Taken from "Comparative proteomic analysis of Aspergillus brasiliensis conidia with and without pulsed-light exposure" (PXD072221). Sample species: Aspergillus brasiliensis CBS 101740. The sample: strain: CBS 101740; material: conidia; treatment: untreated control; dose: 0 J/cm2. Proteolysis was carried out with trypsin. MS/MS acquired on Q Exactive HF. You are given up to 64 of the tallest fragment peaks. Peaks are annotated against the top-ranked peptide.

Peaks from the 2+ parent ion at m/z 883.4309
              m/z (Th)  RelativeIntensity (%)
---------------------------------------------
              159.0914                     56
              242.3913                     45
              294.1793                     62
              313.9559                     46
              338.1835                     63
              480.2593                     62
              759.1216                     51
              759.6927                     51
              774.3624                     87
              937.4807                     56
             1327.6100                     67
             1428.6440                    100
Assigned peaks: y2 +FK = 294.1793; y3 +W = 480.2593; y7 = 937.4807; y10 +FNE = 1327.6100; b3 +LSH = 338.1835; y12-H2O 2+ = 774.3624; immonium W = 159.0914
Match: LSHTFNESQIEWFK [strong, 90%]
Formula: C82H116N20O24
Calculated monoisotopic mass: 1764.8471 Da
Bonds covered: 5 of 13
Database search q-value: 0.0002
From protein: Aconitate hydratase, mitochondrial (ASPBRDRAFT_40905, A0A1L9UNG2)
Organism: Aspergillus brasiliensis
Precursor neutral mass: 1764.847 Da
Order not shown by the fragments: L1-H3, F5-E7, S8-E11, F13-K14